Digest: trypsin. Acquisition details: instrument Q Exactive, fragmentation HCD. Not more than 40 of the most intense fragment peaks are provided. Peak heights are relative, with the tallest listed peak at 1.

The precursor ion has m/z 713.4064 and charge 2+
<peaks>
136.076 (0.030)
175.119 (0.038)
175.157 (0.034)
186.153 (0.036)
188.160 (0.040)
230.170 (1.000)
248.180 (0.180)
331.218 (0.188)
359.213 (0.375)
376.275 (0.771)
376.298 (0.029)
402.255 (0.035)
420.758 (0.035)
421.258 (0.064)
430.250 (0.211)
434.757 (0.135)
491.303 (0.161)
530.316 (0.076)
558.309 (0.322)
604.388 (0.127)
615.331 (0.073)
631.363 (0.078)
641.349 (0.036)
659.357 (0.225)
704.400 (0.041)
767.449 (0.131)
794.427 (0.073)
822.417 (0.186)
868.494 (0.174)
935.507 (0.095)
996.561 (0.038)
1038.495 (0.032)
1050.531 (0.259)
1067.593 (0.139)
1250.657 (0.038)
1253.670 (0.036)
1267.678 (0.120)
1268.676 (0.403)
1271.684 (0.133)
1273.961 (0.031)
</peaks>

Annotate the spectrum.
376.275 = y1, 491.303 = y2, 604.388 = y3, 767.449 = y4, 868.494 = y5, 434.757 = y5++, 996.561 = y6, 1067.593 = y7, 359.213 = b1, 430.250 = b2, 558.309 = b3, 659.357 = b4, 822.417 = b5, 935.507 = b6, 1050.531 = b7, 641.349 = b4-H2O, 331.218 = a1, 402.255 = a2, 530.316 = a3, 631.363 = a4, 794.427 = a5, 704.400 = precursor-H2O++, 136.076 = Y immonium, 230.170 = tag ion

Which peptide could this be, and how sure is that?
(+229.16)-EAQTYLDK(+229.16)
Probability correct: 90%

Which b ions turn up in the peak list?
b1, b2, b3, b4, b5, b6 and b7.

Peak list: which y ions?
y1, y2, y3, y4, y5, y6 and y7.